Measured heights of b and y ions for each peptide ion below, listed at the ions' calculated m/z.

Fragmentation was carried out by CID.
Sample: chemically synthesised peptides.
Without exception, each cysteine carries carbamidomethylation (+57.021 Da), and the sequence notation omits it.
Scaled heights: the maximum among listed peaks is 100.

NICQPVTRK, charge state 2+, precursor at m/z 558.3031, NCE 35
(228.134 14) "b2"
(252.169 1) "y4++"
(303.214 7) "y2"
(364.724 3) "y6++"
(388.165 22) "b3"
(404.262 11) "y3"
(444.740 73) "y7++"
(485.250 11) "b8++"
(501.282 30) "y8++"
(503.330 6) "y4"
(516.224 14) "b4"
(600.383 100) "y5"
(613.276 2) "b5"
(712.345 5) "b6"
(728.441 38) "y6"
(813.392 3) "b7"
(888.472 71) "y7"
(969.493 9) "b8"
(1001.556 1) "y8"

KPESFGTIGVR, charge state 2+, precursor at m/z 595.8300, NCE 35
(175.119 3) "y1"
(226.155 23) "b2"
(273.174 1) "y5++"
(274.187 2) "y2"
(295.153 1) "b5++"
(323.663 1) "b6++"
(331.209 7) "y3"
(355.198 6) "b3"
(374.187 1) "b7++"
(375.219 1) "y7++"
(442.230 2) "b4"
(444.293 7) "y4"
(459.240 1) "b9++"
(508.774 1) "b10++"
(531.783 100) "y10++"
(545.341 6) "y5"
(589.298 8) "b5"
(602.362 23) "y6"
(646.320 1) "b6"
(747.367 1) "b7"
(749.430 21) "y7"
(836.462 57) "y8"
(860.451 6) "b8"
(917.473 3) "b9"
(965.505 74) "y9"
(1016.541 7) "b10"
(1062.558 73) "y10"

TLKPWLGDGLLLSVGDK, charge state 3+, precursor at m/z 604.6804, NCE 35
(172.121 1) "b3++"
(215.139 3) "b2"
(253.134 1) "y5++"
(262.140 7) "y2"
(309.676 1) "y6++"
(313.687 1) "b5++"
(319.161 14) "y3"
(343.234 9) "b3"
(366.219 13) "y7++"
(370.229 3) "b6++"
(398.739 2) "b7++"
(418.230 24) "y4"
(422.761 4) "y8++"
(440.287 1) "b4"
(451.271 3) "y9++"
(456.253 13) "b8++"
(484.764 6) "b9++"
(505.262 79) "y5"
(508.785 3) "y10++"
(537.295 8) "y11++"
(541.306 45) "b10++"
(597.848 4) "b11++"
(618.346 100) "y6"
(626.366 5) "b5"
(654.390 33) "b12++"
(697.906 11) "b13++"
(731.430 80) "y7"
(735.404 8) "y14++"
(739.450 21) "b6"
(747.440 8) "b14++"
(775.951 18) "b15++"
(796.472 3) "b7"
(799.451 38) "y15++"
(833.464 17) "b16++"
(844.514 4) "y8"
(855.993 2) "y16++"
(901.535 6) "y9"
(911.499 6) "b8"
(968.520 8) "b9"
(1016.562 1) "y10"
(1073.584 3) "y11"
(1081.604 11) "b10"
(1186.668 1) "y12"
(1194.688 2) "b11"
(1307.772 1) "b12"
(1469.800 1) "y14"

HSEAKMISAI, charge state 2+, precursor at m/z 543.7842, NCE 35
(203.139 7) "y2"
(225.098 26) "b2"
(277.140 1) "b5++"
(290.171 11) "y3"
(354.141 8) "b3"
(367.217 3) "y7++"
(399.202 12) "b7++"
(403.255 9) "y4"
(425.178 19) "b4"
(442.718 20) "b8++"
(475.255 4) "y9++"
(478.237 100) "b9++"
(553.273 13) "b5"
(662.391 6) "y6"
(684.313 7) "b6"
(733.428 12) "y7"
(797.397 37) "b7"
(862.470 34) "y8"
(884.429 9) "b8"
(949.502 46) "y9"
(955.467 10) "b9"

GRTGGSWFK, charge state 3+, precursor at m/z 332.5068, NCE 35
(147.113 24) "y1"
(158.092 4) "b3++"
(186.603 10) "b4++"
(214.130 7) "b2"
(215.114 12) "b5++"
(240.634 26) "y3++"
(258.630 29) "b6++"
(284.150 21) "y4++"
(294.181 35) "y2"
(312.661 11) "y5++"
(315.178 100) "b3"
(341.171 2) "y6++"
(351.670 30) "b7++"
(372.199 12) "b4"
(391.695 11) "y7++"
(425.204 11) "b8++"
(429.220 21) "b5"
(480.261 47) "y3"
(516.253 14) "b6"
(567.293 11) "y4"
(624.314 6) "y5"
(681.336 1) "y6"
(702.332 1) "b7"

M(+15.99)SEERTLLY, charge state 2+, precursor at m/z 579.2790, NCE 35
(182.081 8) "y1"
(235.075 2) "b2"
(295.165 19) "y2"
(325.134 1) "b5++"
(364.117 2) "b3"
(375.658 1) "b6++"
(408.249 1) "y3"
(432.200 17) "b7++"
(462.245 1) "y7++"
(488.742 100) "b8++"
(493.160 2) "b4"
(505.761 1) "y8++"
(509.297 1) "y4"
(649.261 2) "b5"
(665.398 3) "y5"
(750.309 3) "b6"
(794.441 4) "y6"
(863.393 45) "b7"
(923.483 2) "y7"
(976.477 31) "b8"
(1010.515 1) "y8"

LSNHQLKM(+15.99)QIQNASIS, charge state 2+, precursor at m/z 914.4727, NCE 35
(306.166 1) "y3"
(315.166 1) "b3"
(377.203 1) "y4"
(452.225 3) "b4"
(491.246 2) "y5"
(568.292 2) "y10++"
(580.284 8) "b5"
(605.324 3) "b10++"
(619.305 7) "y6"
(669.353 6) "b11++"
(693.368 17) "b6"
(726.375 24) "b12++"
(732.389 5) "y7"
(757.393 5) "y13++"
(761.893 39) "b13++"
(805.409 40) "b14++"
(814.415 7) "y14++"
(821.463 24) "b7"
(857.931 6) "y15++"
(860.447 7) "y8"
(861.951 100) "b15++"
(968.498 3) "b8"
(1007.483 4) "y9"
(1096.557 8) "b9"
(1135.578 7) "y10"
(1209.641 23) "b10"
(1248.662 5) "y11"
(1337.699 11) "b11"
(1376.720 2) "y12"
(1451.742 1) "b12"
(1522.779 1) "b13"
(1609.812 1) "b14"
(1627.822 1) "y14"

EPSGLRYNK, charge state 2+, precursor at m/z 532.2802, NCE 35
(227.103 1) "b2"
(261.156 2) "y2"
(314.135 1) "b3"
(347.206 1) "y5++"
(371.156 1) "b4"
(375.716 3) "y6++"
(402.206 2) "b7++"
(419.233 16) "y7++"
(424.219 5) "y3"
(459.227 5) "b8++"
(467.759 100) "y8++"
(484.240 3) "b5"
(580.320 6) "y4"
(640.341 2) "b6"
(693.404 2) "y5"
(750.426 3) "y6"
(803.405 2) "b7"
(837.458 4) "y7"
(917.448 10) "b8"
(934.510 1) "y8"

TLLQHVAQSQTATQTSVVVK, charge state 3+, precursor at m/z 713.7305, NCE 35
(215.139 2) "b2"
(246.181 9) "y2"
(266.179 1) "y5++"
(297.174 1) "b5++"
(328.223 1) "b3"
(345.250 18) "y3"
(382.227 1) "b7++"
(431.256 6) "y8++"
(444.318 14) "y4"
(446.256 4) "b8++"
(456.282 2) "b4"
(466.774 3) "y9++"
(489.772 5) "b9++"
(517.298 8) "y10++"
(531.350 20) "y5"
(553.801 37) "b10++"
(581.327 7) "y11++"
(593.341 5) "b5"
(604.325 55) "b11++"
(624.843 9) "y12++"
(632.398 37) "y6"
(639.844 34) "b12++"
(688.873 12) "y13++"
(690.367 22) "b13++"
(692.409 16) "b6"
(724.391 1) "y14++"
(754.397 26) "b14++"
(760.456 27) "y7"
(763.446 12) "b7"
(773.925 2) "y15++"
(804.921 24) "b15++"
(842.455 2) "y16++"
(848.437 21) "b16++"
(861.504 53) "y8"
(891.505 20) "b8"
(897.971 30) "b17++"
(906.484 3) "y17++"
(932.541 36) "y9"
(947.505 51) "b18++"
(963.026 7) "y18++"
(978.537 7) "b9"
(997.039 100) "b19++"
(1019.568 1) "y19++"
(1033.589 30) "y10"
(1106.595 12) "b10"
(1161.647 2) "y11"
(1207.643 4) "b11"
(1248.679 1) "y12"
(1278.680 3) "b12"
(1376.738 1) "y13"
(1379.728 2) "b13"
(1447.775 1) "y14"
(1507.786 1) "b14"
(1695.866 1) "b16"